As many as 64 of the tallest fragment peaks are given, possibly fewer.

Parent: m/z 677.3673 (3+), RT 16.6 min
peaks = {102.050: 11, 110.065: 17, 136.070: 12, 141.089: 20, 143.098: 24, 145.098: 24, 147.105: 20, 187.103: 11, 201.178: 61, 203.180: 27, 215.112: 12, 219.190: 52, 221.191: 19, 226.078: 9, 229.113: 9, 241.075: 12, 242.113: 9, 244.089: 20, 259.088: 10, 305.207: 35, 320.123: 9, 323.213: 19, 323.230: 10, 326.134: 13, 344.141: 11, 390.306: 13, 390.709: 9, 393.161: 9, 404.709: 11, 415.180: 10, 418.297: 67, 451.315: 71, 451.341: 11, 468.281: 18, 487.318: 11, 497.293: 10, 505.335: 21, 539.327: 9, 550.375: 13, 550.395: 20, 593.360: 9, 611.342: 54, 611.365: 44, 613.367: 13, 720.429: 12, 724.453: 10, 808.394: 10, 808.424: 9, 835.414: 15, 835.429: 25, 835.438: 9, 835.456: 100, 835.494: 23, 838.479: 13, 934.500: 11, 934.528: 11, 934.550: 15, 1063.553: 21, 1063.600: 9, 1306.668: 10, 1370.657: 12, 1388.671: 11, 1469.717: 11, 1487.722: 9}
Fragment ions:
y1	451.315
y2	611.342
y4	838.479
b1	418.297
b2	505.335
b4	720.429
b5	835.438
b6	934.528
b7	1063.553
b9	1306.668
b2-H2O	487.318
a1	390.306
Rank 1: [+304.2054]-ISSQDVEENIC[+57.0215]K[+304.2054] (very strong, 99%)
Mods: an iTRAQ 8-plex tag on the N-terminus, carbamidomethylation on C11 and an iTRAQ 8-plex tag on K12
Theoretical neutral mass: 2029.0611 Da
Share of listed intensity explained: 25%
Bond coverage: 10 of 11
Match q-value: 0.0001
Precursor neutral mass: 2029.080 Da
Order taken from the database: S3-Q4

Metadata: The origin of the sample is Arachis hypogaea. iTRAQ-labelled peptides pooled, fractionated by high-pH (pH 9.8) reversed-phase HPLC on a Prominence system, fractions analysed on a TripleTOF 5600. Sample conditions: run type: fraction series; material: shell; extract: high-pH reversed-phase peptide fraction; itraq channels: mixed treatment conditions. Protease: trypsin. For these measurements the instrument was TripleTOF 5600.